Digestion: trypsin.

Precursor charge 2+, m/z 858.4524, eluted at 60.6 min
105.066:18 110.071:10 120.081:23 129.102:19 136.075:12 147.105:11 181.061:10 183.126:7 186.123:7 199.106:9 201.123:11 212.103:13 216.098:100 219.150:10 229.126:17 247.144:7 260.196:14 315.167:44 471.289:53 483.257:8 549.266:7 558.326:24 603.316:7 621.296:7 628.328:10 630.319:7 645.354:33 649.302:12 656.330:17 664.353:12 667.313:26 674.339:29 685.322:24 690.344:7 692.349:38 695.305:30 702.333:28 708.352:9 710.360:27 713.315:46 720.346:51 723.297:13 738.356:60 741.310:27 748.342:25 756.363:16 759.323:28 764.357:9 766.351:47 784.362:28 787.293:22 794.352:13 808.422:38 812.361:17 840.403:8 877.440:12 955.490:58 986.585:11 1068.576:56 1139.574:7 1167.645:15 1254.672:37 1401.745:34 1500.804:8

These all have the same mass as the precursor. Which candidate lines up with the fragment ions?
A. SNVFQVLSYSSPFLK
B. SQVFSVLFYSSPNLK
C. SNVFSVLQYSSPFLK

Answer: B (SQVFSVLFYSSPNLK). Count the b and y ions that match: 1 for A, 14 for B and 1 for C.

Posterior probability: 99%
Peaks accounted for:
260.20: y2
471.29: y4
558.33: y5
645.35: y6
808.42: y7
955.49: y8
1068.58: y9
1167.65: y10
1254.67: y11
1401.75: y12
1500.80: y13
216.10: b2
315.17: b3
549.27: b5
129.10: y1-H2O
628.33: y6-NH3
630.32: b6-H2O
120.08: immonium F
136.08: immonium Y